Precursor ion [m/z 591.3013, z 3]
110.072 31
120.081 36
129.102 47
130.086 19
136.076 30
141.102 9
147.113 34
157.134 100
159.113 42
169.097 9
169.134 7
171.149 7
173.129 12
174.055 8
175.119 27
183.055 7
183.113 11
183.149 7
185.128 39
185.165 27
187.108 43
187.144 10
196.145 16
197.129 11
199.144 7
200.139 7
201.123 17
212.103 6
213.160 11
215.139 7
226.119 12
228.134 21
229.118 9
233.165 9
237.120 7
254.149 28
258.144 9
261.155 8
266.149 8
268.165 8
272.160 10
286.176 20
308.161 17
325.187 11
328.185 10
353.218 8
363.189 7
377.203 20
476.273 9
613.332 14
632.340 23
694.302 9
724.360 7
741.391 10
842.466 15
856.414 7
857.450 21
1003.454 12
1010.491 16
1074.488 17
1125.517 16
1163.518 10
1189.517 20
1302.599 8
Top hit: ALSVVLDAM[Oxidation]DQHVTEK (near certain, 99%)
Mods: oxidation on M9 | Molecular formula: C75H126N20O27S | Mass error: -0.1 ppm | Explained intensity: 48% | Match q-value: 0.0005 | Protein match: Protein zer-1 homolog (LOC118269275, A0A9R0D4R4) | Location: 386-401 | Organism: Spodoptera frugiperda | Residues the ladder does not order: A1-L2, T14-E15
Annotated peaks:
110.072 → Imm-H
129.102 → y1-H2O
130.086 → y1-NH3
147.113 → y1
157.134 → a2
185.128 → b2
254.149 → b3-H2O
258.144 → y2-H2O
268.165 → internal SVV-H2O
272.160 → b3
286.176 → internal SVV
328.185 → internal VLD
353.218 → b4-H2O
377.203 → y3
476.273 → y4
613.332 → y5
724.360 → y6-NH3
741.391 → y6
856.414 → y7
1003.454 → y8
1010.491 → y9-CH4SO
1074.488 → y9
1125.517 → y10-CH4SO
1189.517 → y10
1302.599 → y11

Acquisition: The study covers Spodoptera frugiperda and Trichoplusia ni. Recorded for this sample: strain: Sf21; material: cells; extract: tryptic peptides, high pH reversed-phase prefractionated; method: MaxQuant Andromeda peak list, HCD FTMS. Protease: trypsin. Fragment m/z values are singly charged equivalents where a charge could be assigned, and as recorded otherwise.